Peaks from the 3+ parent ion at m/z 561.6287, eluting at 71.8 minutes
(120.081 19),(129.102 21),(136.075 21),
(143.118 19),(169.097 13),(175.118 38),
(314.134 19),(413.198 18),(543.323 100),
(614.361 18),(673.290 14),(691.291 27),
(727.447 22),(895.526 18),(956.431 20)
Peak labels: 175.118: y1 +R | 543.323: y5 | 614.361: y6 +A | 727.447: y7 +L | 895.526: y9 +PA | 314.134: b3 +PTD | 413.198: b4 +V | 691.291: b6 +YD | 956.431: b9 +PPA | 169.097: int. PA | 136.075: imm Y
Best candidate: PTDVYDPPALAPGTLR
Conf.: 0.99
Mods: none
Formula: C76H119N19O24
Theoretical neutral mass: 1681.8675 Da
Error: -1.9 ppm
Bond coverage: 8 of 15
Measured neutral mass: 1681.864 Da
Stretches of unproven order: P1-D3, Y5-D6, P8-A9, P12-L15

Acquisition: The sample was sourced from Microbacterium sp. LEw-1055. Recorded for this sample: strain: Viu22. Peptides were generated by digestion with trypsin. These spectra were measured on Q Exactive HF.